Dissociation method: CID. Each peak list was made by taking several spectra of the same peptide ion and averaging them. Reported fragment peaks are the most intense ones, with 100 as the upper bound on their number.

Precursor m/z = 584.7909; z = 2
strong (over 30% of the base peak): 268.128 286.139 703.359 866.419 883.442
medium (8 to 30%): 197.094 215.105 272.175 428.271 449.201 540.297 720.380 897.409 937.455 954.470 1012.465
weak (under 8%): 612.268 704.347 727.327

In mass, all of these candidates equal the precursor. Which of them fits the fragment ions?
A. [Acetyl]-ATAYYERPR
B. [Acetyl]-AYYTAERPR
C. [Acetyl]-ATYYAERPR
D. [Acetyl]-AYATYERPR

It's A: [Acetyl]-ATAYYERPR.

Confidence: 99%
Fragment matches: y2 at 272.175 | y3 at 428.271 | y5 at 720.380 | y6 at 883.442 | y7 at 954.470 | b2 at 215.105 | b3 at 286.139 | b4 at 449.201 | b5 at 612.268 | b7 at 897.409 | y4-NH3 at 540.297 | y5-NH3 at 703.359 | y6-NH3 at 866.419 | y7-NH3 at 937.455 | b2-H2O at 197.094 | b3-H2O at 268.128